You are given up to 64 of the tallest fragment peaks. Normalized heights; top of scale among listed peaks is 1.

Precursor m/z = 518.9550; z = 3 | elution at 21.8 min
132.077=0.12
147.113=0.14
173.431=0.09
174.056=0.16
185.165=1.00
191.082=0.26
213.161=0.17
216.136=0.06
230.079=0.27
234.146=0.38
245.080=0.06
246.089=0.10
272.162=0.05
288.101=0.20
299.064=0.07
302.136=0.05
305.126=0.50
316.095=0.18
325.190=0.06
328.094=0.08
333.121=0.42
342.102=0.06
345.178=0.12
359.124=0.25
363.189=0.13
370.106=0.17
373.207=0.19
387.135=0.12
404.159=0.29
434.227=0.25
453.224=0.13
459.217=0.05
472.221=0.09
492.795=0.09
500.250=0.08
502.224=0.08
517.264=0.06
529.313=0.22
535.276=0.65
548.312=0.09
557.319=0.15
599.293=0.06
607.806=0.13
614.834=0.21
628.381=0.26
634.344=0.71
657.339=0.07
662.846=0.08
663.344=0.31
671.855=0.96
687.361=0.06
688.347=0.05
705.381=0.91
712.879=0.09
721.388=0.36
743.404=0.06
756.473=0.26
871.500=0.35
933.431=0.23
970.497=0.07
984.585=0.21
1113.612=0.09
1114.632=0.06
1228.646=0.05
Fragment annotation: 147.113: y1 | 373.207: y3 | 529.313: y4 | 628.381: y5 | 756.473: y6 | 871.500: y7 | 984.585: y8 | 492.795: y8^2 | 1113.612: y9 | 557.319: y9^2 | 1228.646: y10 | 614.834: y10^2 | 671.855: y11^2 | 721.388: y12^2 | 213.161: b2 | 548.312: y9-H2O^2 | 662.846: y11-H2O^2 | 663.344: y11-NH3^2 | 712.879: y12-NH3^2 | 185.165: a2
Top candidate: LVNDELDKVRPEK
Estimated confidence: 99%
Modified residues: none; Formula: C67H115N19O23; Monoisotopic mass: 1553.8413 Da; Mass error: +1.2 ppm; Backbone bonds with an ion: 11 of 12; Protein: Large ribosomal subunit protein uL2 (rplB, Q8RIF8); Precursor neutral mass: 1553.843 Da

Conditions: Sampled organism(s): Fusobacterium nucleatum subsp. nucleatum ATCC 23726. The study maps the RNA landscape of Fusobacterium nucleatum and tests the regulatory sRNA FoxI by proteomics. Total protein or outer membrane fractions were analysed from bacteria carrying an empty vector, a FoxI overexpression plasmid, or a plasmid expressing the mutant FoxI-3C, with a gel region of interest analysed. Conditions of this sample: strain: ATCC 23726. Proteolysis: trypsin. Acquisition details: instrument Orbitrap Fusion, fragmentation HCD.